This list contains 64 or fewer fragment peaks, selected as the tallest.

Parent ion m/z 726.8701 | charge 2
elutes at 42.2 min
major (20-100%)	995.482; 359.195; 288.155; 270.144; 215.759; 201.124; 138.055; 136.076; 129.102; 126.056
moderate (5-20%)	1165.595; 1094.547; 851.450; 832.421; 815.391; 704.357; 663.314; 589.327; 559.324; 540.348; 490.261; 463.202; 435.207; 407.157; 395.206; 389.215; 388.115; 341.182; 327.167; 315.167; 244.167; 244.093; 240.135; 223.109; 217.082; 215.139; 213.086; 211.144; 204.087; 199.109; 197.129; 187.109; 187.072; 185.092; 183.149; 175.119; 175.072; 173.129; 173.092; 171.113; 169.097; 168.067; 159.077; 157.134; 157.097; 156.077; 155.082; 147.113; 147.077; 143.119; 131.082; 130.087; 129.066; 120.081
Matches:
  SSIAVYQDVTGNAK, firm
Molecular formula: C62H101N17O23
Precursor error: +0.0 ppm
Bond coverage: 10 of 13
Protein match: Ketol-acid reductoisomerase, mitochondrial (ALT_1360, A0AAN4T7T9)
Residues the ladder does not order: G11-A13
Assigned peaks: y1-H2O = 129.102 | y1-NH3 = 130.087 | Imm-Y = 136.076 | a2 = 147.077 | y1 = 147.113 | b2 = 175.072 | y2-NH3 = 201.124 | b3-H2O = 270.144 | b3 = 288.155 | y3-NH3 = 315.167 | b4-H2O = 341.182 | b4 = 359.195 | y4 = 389.215 | YQD internal = 407.157 | y5 = 490.261 | y6 = 589.327 | y7 = 704.357 | y8-NH3 = 815.391 | y8 = 832.421 | y9 = 995.482 | y10 = 1094.547 | y11 = 1165.595

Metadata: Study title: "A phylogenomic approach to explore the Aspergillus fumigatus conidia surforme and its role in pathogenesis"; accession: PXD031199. Sample conditions: material: conidial surface peptides (trypsin shaving); medium: potato dextrose agar. Proteins were cut into peptides with trypsin. Instrument used: Q Exactive HF.